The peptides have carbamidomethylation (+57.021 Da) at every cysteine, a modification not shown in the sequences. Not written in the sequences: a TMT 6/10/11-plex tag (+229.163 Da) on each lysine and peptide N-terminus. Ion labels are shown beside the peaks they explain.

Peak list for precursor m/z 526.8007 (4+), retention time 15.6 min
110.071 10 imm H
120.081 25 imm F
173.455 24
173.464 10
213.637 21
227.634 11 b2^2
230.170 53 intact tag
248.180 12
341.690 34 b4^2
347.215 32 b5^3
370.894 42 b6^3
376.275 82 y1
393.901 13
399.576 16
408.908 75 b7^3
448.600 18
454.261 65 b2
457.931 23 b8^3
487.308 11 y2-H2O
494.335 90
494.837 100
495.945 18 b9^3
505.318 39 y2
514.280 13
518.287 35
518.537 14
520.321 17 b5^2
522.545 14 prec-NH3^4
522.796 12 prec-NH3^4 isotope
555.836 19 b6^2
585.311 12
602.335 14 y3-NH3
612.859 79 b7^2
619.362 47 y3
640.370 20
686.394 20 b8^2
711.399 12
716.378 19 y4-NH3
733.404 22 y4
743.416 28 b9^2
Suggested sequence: SHIDKANFNNEK
Chance of being right: 99%
Alternative assignments: none
PTMs: only the fixed ones
Formula: C84[13C]12H153N22[15N]3O27
Precursor error: +2.6 ppm
Cleavages seen: 9 of 11
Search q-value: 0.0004
Protein match: Acylphosphatase-1 (ACYP1, P07311)
Observed mass: 2103.174 Da

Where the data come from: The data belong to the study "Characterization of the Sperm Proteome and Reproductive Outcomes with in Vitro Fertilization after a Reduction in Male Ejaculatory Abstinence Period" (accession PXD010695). Organism(s): Homo sapiens. The sample: material: sperm from semen; clinical group: normal. Proteolysis: trypsin. Run on Orbitrap Fusion, fragmented with HCD.